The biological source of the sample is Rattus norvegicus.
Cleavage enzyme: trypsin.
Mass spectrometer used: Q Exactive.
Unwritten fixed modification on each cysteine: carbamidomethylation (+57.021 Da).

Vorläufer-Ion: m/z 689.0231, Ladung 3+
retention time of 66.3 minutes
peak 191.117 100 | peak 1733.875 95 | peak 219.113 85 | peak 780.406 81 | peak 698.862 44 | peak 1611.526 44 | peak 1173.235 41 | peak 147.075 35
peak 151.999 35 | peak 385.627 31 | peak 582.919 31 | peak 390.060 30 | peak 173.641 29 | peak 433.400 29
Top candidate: AFLSSPDHLNRPINGNGKQ
Conf.: 0.60
Measured neutral mass: 2064.047 Da
Assigned peaks:
  191.117 a2
  1733.875 b16
  219.113 b2
  780.406 y14 2+
  147.075 y1